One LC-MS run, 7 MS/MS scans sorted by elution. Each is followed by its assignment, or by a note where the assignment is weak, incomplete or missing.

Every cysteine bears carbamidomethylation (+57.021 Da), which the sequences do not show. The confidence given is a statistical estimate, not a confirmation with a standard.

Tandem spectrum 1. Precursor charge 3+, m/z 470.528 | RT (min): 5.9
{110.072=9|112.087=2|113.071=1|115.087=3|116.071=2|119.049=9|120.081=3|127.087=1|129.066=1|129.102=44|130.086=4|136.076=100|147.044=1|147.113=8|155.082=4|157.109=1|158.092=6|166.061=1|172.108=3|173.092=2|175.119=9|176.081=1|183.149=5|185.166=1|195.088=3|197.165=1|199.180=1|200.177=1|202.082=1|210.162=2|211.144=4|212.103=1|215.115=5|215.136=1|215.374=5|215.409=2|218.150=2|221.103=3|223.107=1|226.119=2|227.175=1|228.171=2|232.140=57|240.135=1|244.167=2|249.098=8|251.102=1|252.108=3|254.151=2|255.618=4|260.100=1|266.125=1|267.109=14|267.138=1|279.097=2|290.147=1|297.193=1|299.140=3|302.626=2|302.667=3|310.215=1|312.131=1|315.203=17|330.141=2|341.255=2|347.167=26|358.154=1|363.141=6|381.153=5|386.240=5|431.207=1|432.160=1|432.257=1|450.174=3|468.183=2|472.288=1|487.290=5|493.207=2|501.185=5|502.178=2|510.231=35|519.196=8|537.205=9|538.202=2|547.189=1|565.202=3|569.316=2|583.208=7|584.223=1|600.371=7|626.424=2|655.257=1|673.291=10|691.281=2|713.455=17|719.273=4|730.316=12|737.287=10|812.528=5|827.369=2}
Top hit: EHNSS[Formyl]PGYYDGR (prob. 90%)
Molecular formula: C59H80N18O23
Explained intensity: 60%
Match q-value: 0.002
Residues the ladder does not order: E1-H2
Fragment ions: 175.119 is y1, 232.140 is y2, 347.167 is y3, 510.231 is y4, 255.618 is y4 2+, 673.291 is y5, 730.316 is y6, 827.369 is y7, 267.109 is b2, 381.153 is b3, 468.183 is b4, 583.208 is b5, 737.287 is b7, 157.109 is y1-H2O, 158.092 is y1-NH3, 215.115 is y2-NH3, 330.141 is y3-NH3, 493.207 is y4-NH3, 249.098 is b2-H2O, 363.141 is b3-H2O, 450.174 is b4-H2O, 565.202 is b5-H2O, 719.273 is b7-H2O, 127.087 is int(PG-CO), 155.082 is int(PG), 202.082 is int(NS), 251.102 is int(YD-CO), 252.108 is int(HN), 279.097 is int(YD), 110.072 is H immonium, 112.087 is R-NH3 immonium, 136.076 is Y immonium

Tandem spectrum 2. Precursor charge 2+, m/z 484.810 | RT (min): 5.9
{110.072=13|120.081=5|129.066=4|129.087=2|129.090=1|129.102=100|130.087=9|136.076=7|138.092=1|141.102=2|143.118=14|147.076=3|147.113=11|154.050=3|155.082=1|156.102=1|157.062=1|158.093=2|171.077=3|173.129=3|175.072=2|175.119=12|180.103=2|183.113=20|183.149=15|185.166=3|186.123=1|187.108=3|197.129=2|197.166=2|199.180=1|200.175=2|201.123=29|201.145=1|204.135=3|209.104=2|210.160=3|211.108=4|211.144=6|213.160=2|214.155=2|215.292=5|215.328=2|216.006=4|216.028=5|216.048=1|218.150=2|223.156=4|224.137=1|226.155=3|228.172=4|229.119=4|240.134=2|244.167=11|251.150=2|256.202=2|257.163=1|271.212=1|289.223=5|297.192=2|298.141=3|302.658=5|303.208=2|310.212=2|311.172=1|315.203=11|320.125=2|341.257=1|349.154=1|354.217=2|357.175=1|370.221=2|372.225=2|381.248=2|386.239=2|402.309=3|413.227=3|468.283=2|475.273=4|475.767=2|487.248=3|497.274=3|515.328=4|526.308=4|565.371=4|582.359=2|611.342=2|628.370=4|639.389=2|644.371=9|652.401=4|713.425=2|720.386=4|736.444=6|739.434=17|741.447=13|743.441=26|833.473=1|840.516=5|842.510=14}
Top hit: KVIIT[Formyl]APAK (prob. 90%)
Molecular formula: C45H81N11O12
Explained intensity: 40%
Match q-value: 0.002
From protein: Glyceraldehyde-3-phosphate dehydrogenase (LOC100829538, A0A0Q3LKL4)
Organism: Brachypodium distachyon
Residues the ladder does not order: I4-T5
Fragment ions: 147.113 is y1, 218.150 is y2, 315.203 is y3, 386.239 is y4, 628.370 is y6, 741.447 is y7, 840.516 is y8, 228.172 is b2, 341.257 is b3, 129.102 is y1-H2O, 130.087 is y1-NH3, 201.123 is y2-NH3, 297.192 is y3-H2O, 497.274 is y5-H2O, 611.342 is y6-NH3, 210.160 is b2-H2O, 211.144 is b2-NH3, 565.371 is b5-H2O, 200.175 is a2, 240.134 is int(APA), 298.141 is int(T[Formyl]AP)

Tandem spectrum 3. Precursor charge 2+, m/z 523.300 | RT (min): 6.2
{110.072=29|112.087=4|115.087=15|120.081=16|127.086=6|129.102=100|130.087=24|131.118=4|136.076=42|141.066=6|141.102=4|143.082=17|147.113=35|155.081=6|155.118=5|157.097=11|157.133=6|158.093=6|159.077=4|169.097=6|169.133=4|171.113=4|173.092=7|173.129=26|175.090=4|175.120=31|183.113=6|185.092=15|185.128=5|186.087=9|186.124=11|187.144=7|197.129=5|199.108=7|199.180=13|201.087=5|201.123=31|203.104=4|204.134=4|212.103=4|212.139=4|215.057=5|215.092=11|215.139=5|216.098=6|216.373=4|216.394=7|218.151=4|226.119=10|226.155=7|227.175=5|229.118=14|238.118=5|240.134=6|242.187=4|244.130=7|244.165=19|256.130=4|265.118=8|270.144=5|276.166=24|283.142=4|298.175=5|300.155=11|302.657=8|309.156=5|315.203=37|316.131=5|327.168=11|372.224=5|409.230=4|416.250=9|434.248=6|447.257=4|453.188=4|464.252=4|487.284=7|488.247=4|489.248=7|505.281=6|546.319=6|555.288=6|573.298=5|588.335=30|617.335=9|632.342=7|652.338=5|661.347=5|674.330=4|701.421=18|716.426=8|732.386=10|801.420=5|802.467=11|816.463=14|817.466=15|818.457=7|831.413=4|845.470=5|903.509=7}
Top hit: AATTLTATPAK (prob. 99%)
Molecular formula: C45H80N12O16
Explained intensity: 37%
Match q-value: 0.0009
From protein: Purple acid phosphatase (LOC100843391, I1H4B9)
Organism: Brachypodium distachyon
Residues the ladder does not order: none
Fragment ions: 147.113 is y1, 218.151 is y2, 315.203 is y3, 416.250 is y4, 487.284 is y5, 588.335 is y6, 701.421 is y7, 802.467 is y8, 903.509 is y9, 143.082 is b2, 244.130 is b3, 129.102 is y1-H2O, 130.087 is y1-NH3, 201.123 is y2-NH3, 298.175 is y3-NH3, 226.119 is b3-H2O, 327.168 is b4-H2O, 115.087 is a2, 270.144 is int(ATP)

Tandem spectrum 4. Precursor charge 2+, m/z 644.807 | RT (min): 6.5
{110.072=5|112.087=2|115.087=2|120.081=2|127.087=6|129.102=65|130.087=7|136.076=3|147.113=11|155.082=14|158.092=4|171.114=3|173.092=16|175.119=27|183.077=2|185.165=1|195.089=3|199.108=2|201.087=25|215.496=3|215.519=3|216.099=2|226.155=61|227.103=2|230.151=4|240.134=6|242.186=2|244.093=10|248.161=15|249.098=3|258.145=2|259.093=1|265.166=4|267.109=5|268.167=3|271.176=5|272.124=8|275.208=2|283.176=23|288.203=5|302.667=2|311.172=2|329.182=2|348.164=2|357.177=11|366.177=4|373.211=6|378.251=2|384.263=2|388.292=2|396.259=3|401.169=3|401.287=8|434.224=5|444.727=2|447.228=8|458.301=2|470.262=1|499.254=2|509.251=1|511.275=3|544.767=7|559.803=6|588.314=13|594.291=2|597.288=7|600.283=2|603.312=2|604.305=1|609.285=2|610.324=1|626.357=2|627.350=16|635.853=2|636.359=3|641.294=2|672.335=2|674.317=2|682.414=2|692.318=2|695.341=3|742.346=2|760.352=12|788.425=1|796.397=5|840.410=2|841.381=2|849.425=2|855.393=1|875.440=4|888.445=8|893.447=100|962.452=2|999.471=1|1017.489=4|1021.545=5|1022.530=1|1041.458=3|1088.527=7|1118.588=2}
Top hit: AEAEKYYGETK (prob. 99%)
Molecular formula: C57H85N13O21
Explained intensity: 34%
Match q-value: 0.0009
From protein: Oxygen-evolving enhancer protein 3, chloroplastic (BRADI_1g25430v3, A0A2K2DL07)
Organism: Brachypodium distachyon
Residues the ladder does not order: G8-E9
Fragment ions: 147.113 is y1, 248.161 is y2, 434.224 is y4, 597.288 is y5, 760.352 is y6, 888.445 is y7, 444.727 is y7 2+, 1017.489 is y8, 509.251 is y8 2+, 1088.527 is y9, 544.767 is y9 2+, 609.285 is y10 2+, 201.087 is b2, 272.124 is b3, 401.169 is b4, 855.393 is b7, 1041.458 is b9, 129.102 is y1-H2O, 130.087 is y1-NH3, 230.151 is y2-H2O, 742.346 is y6-H2O, 999.471 is y8-H2O, 600.283 is y10-H2O 2+, 183.077 is b2-H2O, 674.317 is b6-H2O, 173.092 is a2, 311.172 is int(AEK-H2O), 329.182 is int(AEK), 136.076 is Y immonium

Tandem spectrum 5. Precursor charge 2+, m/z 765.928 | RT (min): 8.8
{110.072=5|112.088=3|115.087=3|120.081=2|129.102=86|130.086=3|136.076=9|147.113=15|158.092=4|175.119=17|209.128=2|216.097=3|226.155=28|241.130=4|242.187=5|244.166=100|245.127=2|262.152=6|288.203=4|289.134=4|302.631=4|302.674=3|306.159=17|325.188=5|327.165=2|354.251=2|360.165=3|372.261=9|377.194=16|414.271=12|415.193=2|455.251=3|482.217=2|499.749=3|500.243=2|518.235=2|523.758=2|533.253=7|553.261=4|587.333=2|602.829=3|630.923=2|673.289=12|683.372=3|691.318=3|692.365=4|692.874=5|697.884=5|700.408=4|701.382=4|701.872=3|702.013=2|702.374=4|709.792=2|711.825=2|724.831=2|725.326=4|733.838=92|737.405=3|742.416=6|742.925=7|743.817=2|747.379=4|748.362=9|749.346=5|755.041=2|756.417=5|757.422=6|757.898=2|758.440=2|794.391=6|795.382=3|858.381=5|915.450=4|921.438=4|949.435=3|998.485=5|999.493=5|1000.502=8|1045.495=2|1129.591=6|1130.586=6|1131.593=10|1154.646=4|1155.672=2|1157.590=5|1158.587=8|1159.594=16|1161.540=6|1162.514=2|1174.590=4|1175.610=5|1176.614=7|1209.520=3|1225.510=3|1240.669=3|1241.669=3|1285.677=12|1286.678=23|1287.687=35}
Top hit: YGRPLLGCT[Formyl]IKPK (prob. 85%); alternatively none of these (prob. 15%)
Molecular formula: C69H115N19O18S
Explained intensity: 42%
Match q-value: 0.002
Residues the ladder does not order: Y1-R3, P4-L5, G7-T9
Fragment ions: 147.113 is y1, 244.166 is y2, 372.261 is y3, 377.194 is b3, 587.333 is b5, 700.408 is b6, 523.758 is b9 2+, 1159.594 is b10, 1287.687 is b11, 692.874 is b12 2+, 129.102 is y1-H2O, 130.086 is y1-NH3, 226.155 is y2-H2O, 354.251 is y3-H2O, 360.165 is b3-NH3, 1131.593 is a10, 112.088 is R-NH3 immonium, 136.076 is Y immonium

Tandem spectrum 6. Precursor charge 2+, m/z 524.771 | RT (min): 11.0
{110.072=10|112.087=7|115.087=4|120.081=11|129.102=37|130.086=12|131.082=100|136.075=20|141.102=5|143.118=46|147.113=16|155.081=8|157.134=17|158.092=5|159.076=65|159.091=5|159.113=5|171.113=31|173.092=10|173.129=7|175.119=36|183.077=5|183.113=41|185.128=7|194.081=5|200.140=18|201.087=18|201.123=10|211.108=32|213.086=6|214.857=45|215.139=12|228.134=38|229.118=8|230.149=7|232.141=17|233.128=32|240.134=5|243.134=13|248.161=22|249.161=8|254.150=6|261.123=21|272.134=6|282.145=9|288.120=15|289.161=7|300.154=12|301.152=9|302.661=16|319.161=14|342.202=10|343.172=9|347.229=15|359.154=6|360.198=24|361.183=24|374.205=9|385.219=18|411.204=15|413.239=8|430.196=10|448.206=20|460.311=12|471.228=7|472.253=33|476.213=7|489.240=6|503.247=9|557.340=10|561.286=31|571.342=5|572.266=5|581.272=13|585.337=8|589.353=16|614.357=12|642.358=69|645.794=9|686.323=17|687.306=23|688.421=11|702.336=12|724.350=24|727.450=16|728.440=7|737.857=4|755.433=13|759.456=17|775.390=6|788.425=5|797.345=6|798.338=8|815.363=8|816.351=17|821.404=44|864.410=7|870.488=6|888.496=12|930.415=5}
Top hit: LNPYLES[Formyl]GK (prob. 90%)
Molecular formula: C47H73N11O16
Explained intensity: 22%
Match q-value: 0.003
From protein: Enoyl reductase (ER) domain-containing protein (LOC100825430, I1I6Q9)
Organism: Brachypodium distachyon
Residues the ladder does not order: L1-N2, S7-G8
Fragment ions: 147.113 is y1, 319.161 is y3, 448.206 is y4, 561.286 is y5, 724.350 is y6, 821.404 is y7, 411.204 is y7 2+, 228.134 is b2, 129.102 is y1-H2O, 130.086 is y1-NH3, 301.152 is y3-H2O, 430.196 is y4-H2O, 211.108 is b2-NH3, 471.228 is b4-NH3, 200.140 is a2, 136.075 is Y immonium

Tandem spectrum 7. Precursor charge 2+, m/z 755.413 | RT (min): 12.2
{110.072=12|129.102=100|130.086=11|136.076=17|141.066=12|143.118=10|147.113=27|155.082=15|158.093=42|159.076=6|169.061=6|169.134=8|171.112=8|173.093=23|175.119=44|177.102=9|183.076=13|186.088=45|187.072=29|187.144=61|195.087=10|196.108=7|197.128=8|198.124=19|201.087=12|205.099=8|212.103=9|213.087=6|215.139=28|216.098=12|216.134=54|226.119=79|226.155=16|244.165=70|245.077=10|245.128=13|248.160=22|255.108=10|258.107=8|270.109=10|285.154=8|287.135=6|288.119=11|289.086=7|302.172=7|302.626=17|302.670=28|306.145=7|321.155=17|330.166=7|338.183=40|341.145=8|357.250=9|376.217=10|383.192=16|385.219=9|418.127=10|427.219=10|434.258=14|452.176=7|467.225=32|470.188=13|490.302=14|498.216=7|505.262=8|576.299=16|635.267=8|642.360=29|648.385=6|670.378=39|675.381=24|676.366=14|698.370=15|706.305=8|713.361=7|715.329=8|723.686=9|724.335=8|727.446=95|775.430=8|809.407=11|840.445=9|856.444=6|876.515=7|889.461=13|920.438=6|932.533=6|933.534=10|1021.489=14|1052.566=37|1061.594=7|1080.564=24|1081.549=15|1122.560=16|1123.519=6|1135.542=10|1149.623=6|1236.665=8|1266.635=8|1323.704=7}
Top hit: TISK[Formyl]PVADPSELPK (prob. 60%); alternatively TIS[Formyl]KPVADPSELPK (prob. 25%)
The doubt is over which residue is modified.
From protein: Glutamine synthetase (LOC100842712, I1J2T4)
Organism: Brachypodium distachyon
Fragment ions (first sequence): 147.113 is y1, 244.165 is y2, 357.250 is y3, 670.378 is y6, 856.444 is y8, 1052.566 is y10, 215.139 is b2, 302.172 is b3, 840.445 is b8, 129.102 is y1-H2O, 130.086 is y1-NH3, 226.155 is y2-H2O, 197.128 is b2-H2O, 187.144 is a2

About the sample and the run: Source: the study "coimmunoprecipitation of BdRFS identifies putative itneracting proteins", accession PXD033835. The material is from Brachypodium distachyon. The study looks for proteins that interact with the Brachypodium distachyon Regulator of Stress and Flowering protein (BdRFS) in healthy leaf tissue. An N-terminally His-SUMO-tagged BdRFS, truncated by its first 45 residues to make it soluble, was used as bait for co-immunoprecipitation, and the eluted proteins were identified by LC-MS/MS. Protease: trypsin. Measured on Q Exactive HF (HCD).